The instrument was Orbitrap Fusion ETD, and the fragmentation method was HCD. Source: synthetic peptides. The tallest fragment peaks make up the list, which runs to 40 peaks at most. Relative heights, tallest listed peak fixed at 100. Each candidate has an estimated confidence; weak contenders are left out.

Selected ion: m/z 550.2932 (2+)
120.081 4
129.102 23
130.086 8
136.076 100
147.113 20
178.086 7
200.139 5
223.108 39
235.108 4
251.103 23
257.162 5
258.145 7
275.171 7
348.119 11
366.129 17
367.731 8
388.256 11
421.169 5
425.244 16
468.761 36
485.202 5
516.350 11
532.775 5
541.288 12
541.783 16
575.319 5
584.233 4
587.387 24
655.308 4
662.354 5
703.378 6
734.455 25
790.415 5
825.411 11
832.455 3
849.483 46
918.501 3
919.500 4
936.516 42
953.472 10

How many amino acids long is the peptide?
9 residues in total.

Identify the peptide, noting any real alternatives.
YSDFAKLQK
Estimated probability: 99%

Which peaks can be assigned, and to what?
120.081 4 F immonium
129.102 23 y(1)-H2O
130.086 8 y(1)-NH3
136.076 100 Y immonium
147.113 20 y(1)
178.086 7 ?
200.139 5 int(AK)
223.108 39 a(2)
235.108 4 ?
251.103 23 b(2)
257.162 5 y(2)-H2O
258.145 7 y(2)-NH3
275.171 7 y(2)
348.119 11 b(3)-H2O
366.129 17 b(3)
367.731 8 y(6)²⁺
388.256 11 y(3)
421.169 5 int(SDFA)
425.244 16 y(7)²⁺
468.761 36 y(8)²⁺
485.202 5 ?
516.350 11 y(4)
532.775 5 ?
541.288 12 p-H2O²⁺
541.783 16 p-NH3²⁺
575.319 5 ?
584.233 4 b(5)
587.387 24 y(5)
655.308 4 ?
662.354 5 ?
703.378 6 ?
734.455 25 y(6)
790.415 5 ?
825.411 11 b(7)
832.455 3 y(7)-NH3
849.483 46 y(7)
918.501 3 y(8)-H2O
919.500 4 ?
936.516 42 y(8)
953.472 10 b(8)

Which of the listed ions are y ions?
y1, y2, y3, y4, y5, y6, y7 and y8.

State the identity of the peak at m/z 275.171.
The annotation at m/z 275.171 is y(2), which stands for the last 2 residues (QK), charge 1+.

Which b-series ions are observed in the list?
b2, b3, b5, b7 and b8.

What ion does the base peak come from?
Ion: Y immonium. m/z: 136.076. Corresponds to the immonium ion of tyrosine.